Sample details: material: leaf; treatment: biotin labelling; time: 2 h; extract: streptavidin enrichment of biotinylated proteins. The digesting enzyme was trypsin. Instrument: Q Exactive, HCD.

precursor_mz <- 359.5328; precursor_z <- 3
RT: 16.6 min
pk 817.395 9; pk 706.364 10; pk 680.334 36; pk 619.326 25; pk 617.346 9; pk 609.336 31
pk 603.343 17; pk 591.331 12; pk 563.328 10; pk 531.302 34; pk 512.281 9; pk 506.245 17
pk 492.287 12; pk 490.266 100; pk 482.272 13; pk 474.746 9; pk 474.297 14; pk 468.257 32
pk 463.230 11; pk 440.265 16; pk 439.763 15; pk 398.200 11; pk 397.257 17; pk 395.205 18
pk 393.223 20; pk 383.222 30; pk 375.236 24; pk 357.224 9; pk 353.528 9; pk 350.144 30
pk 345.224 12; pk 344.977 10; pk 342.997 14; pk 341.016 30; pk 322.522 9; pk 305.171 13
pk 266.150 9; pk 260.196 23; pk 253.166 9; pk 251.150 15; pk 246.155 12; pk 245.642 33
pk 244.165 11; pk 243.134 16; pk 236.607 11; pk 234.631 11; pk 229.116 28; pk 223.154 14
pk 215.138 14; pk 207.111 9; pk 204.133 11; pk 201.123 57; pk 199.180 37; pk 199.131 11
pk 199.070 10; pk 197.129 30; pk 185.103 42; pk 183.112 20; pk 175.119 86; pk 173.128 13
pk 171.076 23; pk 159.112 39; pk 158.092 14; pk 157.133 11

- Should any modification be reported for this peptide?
  Yes: cyclisation to pyroglutamate on the N-terminus.

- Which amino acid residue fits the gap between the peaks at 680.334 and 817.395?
  Observed difference: 137.061. Matching residue: histidine (H). Residue mass: 137.059.

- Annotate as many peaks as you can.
  260.196 = y(2)+, 397.257 = y(3)+, 199.131 = y(3)++, 512.281 = y(4)+, 609.336 = y(5)+, 305.171 = y(5)++, 383.222 = y(6)++, 439.763 = y(7)++, 322.522 = y(8)+++, 199.070 = b(2)+, 468.257 = b(4)+, 234.631 = b(4)++, 680.334 = b(6)+, 817.395 = b(7)+, 591.331 = y(5)-H2O+, 171.076 = a(2)+, 353.528 = prec-H2O+++, 350.144 = int. PDH, 357.224 = int. SLR, 463.230 = int. PDHI, 482.272 = int. LRPD, 506.245 = int. RPDH, 440.265 = y(7)++ isotope

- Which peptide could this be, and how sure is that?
  [Gln->pyro-Glu]-QSLRPDHIK
Probability correct: 99%